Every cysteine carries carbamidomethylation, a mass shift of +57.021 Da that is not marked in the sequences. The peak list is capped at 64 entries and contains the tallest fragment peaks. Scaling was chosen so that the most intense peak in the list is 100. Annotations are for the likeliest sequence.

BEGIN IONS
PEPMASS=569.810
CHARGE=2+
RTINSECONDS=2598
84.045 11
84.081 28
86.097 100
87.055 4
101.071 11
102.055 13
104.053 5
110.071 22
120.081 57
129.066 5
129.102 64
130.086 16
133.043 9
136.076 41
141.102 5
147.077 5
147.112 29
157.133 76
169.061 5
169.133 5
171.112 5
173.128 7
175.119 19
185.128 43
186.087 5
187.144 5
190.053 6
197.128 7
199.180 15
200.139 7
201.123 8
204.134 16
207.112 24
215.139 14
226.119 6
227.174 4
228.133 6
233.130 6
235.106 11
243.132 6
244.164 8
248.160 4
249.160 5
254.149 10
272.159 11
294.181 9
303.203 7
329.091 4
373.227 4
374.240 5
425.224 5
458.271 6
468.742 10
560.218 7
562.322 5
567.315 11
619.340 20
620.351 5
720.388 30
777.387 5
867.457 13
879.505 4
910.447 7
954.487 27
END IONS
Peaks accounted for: 147.11 -> y_1 +K, 204.13 -> y_2 +G, 303.20 -> y_3 +V, 374.24 -> y_4 +A, 562.32 -> y_6 +ST, 619.34 -> y_7 +G, 720.39 -> y_8 +T, 867.46 -> y_9 +F, 954.49 -> y_10 +S, 185.13 -> b_2 +AL, 272.16 -> b_3 +S, 129.10 -> y_1-H2O, 130.09 -> y_1-NH3, 425.22 -> y_9-H2O^2, 468.74 -> y_10-H2O^2, 254.15 -> b_3-H2O, 157.13 -> a_2, 244.16 -> a_3, 171.11 -> internal-AV, 173.13 -> internal-LS-CO, 201.12 -> internal-LS, 207.11 -> internal-SF-CO, 228.13 -> internal-AVG, 235.11 -> internal-SF, 84.08 -> K-NH3 immonium, 86.10 -> L/I immonium, 120.08 -> F immonium
Peptide: ALSFTGSTAVGK, 0.99
PTMs: none; Backbone bonds with an ion: 9 of 11; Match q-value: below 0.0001; Protein: Aldehyde dehydrogenase domain-containing protein (100117954, A0A7M7TBB3); Location: 248-259; Residues the ladder does not order: A1-L2, S7-T8

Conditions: Origin (species): Nasonia vitripennis. Digested with trypsin. Spectrometer: Q Exactive HF.